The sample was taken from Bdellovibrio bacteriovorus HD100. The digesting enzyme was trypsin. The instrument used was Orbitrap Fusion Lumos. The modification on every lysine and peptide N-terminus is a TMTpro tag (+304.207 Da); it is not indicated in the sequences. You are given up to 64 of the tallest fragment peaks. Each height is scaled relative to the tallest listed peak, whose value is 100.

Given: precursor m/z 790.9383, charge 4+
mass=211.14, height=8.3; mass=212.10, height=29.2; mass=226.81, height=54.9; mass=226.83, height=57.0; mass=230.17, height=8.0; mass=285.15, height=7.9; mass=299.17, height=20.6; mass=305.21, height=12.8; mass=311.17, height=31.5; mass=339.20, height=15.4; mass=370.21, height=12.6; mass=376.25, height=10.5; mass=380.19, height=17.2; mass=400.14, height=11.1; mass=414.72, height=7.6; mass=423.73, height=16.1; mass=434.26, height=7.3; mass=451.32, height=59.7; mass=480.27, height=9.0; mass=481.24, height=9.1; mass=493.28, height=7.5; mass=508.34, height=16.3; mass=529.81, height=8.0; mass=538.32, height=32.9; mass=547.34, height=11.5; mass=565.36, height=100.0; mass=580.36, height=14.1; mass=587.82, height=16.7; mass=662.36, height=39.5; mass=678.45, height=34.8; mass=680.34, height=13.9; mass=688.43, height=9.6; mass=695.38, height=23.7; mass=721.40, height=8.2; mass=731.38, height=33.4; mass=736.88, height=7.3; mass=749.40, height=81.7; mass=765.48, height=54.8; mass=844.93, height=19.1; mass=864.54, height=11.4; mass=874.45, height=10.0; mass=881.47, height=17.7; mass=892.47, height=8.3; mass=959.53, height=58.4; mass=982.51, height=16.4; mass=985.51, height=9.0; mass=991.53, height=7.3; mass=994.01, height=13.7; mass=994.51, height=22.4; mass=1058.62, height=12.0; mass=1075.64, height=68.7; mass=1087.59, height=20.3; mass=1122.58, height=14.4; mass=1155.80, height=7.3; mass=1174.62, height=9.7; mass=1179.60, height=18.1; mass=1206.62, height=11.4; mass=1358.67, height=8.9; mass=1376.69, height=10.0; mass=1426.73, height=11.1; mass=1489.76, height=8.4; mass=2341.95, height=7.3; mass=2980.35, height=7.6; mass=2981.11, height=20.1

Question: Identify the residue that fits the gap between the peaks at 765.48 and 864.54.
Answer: The match is valine (V): gap 99.06, residue mass 99.07.

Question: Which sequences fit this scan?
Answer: ELDSPIQSDSIQALNAVPNVSINK
Certainty: 99%

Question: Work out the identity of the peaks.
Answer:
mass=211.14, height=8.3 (PI internal); mass=212.10, height=29.2 (PN internal); mass=226.81, height=54.9 (?); mass=226.83, height=57.0 (?); mass=230.17, height=8.0 (?); mass=285.15, height=7.9 (NAV internal); mass=299.17, height=20.6 (ALN internal); mass=305.21, height=12.8 (tag ion); mass=311.17, height=31.5 (VPN internal); mass=339.20, height=15.4 (PIQ internal); mass=370.21, height=12.6 (ALNA internal); mass=376.25, height=10.5 (?); mass=380.19, height=17.2 (?); mass=400.14, height=11.1 (?); mass=414.72, height=7.6 (?); mass=423.73, height=16.1 (?); mass=434.26, height=7.3 (b_1); mass=451.32, height=59.7 (y_1); mass=480.27, height=9.0 (?); mass=481.24, height=9.1 (?); mass=493.28, height=7.5 (?); mass=508.34, height=16.3 (?); mass=529.81, height=8.0 (y_7-NH3^2); mass=538.32, height=32.9 (y_7^2); mass=547.34, height=11.5 (b_2); mass=565.36, height=100.0 (y_2); mass=580.36, height=14.1 (?); mass=587.82, height=16.7 (?); mass=662.36, height=39.5 (b_3); mass=678.45, height=34.8 (y_3); mass=680.34, height=13.9 (?); mass=688.43, height=9.6 (?); mass=695.38, height=23.7 (?); mass=721.40, height=8.2 (a_4); mass=731.38, height=33.4 (b_4-H2O); mass=736.88, height=7.3 (?); mass=749.40, height=81.7 (b_4); mass=765.48, height=54.8 (y_4); mass=844.93, height=19.1 (?); mass=864.54, height=11.4 (y_5); mass=874.45, height=10.0 (?); mass=881.47, height=17.7 (?); mass=892.47, height=8.3 (?); mass=959.53, height=58.4 (b_6); mass=982.51, height=16.4 (?); mass=985.51, height=9.0 (?); mass=991.53, height=7.3 (?); mass=994.01, height=13.7 (?); mass=994.51, height=22.4 (?); mass=1058.62, height=12.0 (y_7-NH3); mass=1075.64, height=68.7 (y_7); mass=1087.59, height=20.3 (b_7); mass=1122.58, height=14.4 (?); mass=1155.80, height=7.3 (?); mass=1174.62, height=9.7 (b_8); mass=1179.60, height=18.1 (?); mass=1206.62, height=11.4 (?); mass=1358.67, height=8.9 (b_10-H2O); mass=1376.69, height=10.0 (b_10); mass=1426.73, height=11.1 (?); mass=1489.76, height=8.4 (b_11); mass=2341.95, height=7.3 (?); mass=2980.35, height=7.6 (?); mass=2981.11, height=20.1 (?)

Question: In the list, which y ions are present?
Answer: y1, y2, y3, y4, y5 and y7.